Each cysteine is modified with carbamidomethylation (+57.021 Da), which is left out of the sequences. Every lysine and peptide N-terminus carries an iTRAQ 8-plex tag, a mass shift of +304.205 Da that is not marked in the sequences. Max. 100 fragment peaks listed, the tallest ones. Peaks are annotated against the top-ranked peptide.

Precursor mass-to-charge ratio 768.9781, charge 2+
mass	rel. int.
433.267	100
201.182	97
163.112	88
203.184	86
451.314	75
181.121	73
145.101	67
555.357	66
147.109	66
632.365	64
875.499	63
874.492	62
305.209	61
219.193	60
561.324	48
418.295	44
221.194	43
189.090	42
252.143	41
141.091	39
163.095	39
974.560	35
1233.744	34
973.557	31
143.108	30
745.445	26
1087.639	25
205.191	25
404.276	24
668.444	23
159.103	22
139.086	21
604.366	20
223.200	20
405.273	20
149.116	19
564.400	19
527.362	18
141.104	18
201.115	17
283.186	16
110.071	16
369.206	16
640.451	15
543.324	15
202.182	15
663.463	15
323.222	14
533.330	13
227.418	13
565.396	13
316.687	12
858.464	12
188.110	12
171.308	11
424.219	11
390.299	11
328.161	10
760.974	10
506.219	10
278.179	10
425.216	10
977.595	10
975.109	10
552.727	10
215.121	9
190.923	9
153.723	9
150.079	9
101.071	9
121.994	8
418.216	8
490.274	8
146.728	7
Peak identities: 101.071: immonium Q; 305.209: intact tag; 405.273: a1; 433.267: b1; 451.314: y1; 533.330: a2; 543.324: b2-H2O; 561.324: b2; 564.400: y2; 604.366: a3; 632.365: b3; 663.463: y3; 745.445: b4; 874.492: b5; 875.499: b5 isotope; 973.557: b6; 974.560: b6 isotope
Putative peptide: QQALEVIK
Confidence in the match: 0.99
Lower-ranked matches: -
Molecular formula: C55[13C]14H121N17[15N]2O19; Calculated monoisotopic mass: 1535.9497 Da; Intensity explained: 31%; Backbone bonds with an ion: 7 of 7; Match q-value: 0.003; Protein: Ribosome maturation protein SBDS (SBDS, A0A8C2RQE0); Location: 152-159; Organism: Capra hircus

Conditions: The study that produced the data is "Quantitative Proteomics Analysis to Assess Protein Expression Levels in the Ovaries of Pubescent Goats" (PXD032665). Species sampled: Capra hircus. The sample: strain: Anhui white goat; material: ovary; itraq mix: prepubertal and pubertal ovaries. Proteolytic enzyme: trypsin. MS used: Q Exactive HF.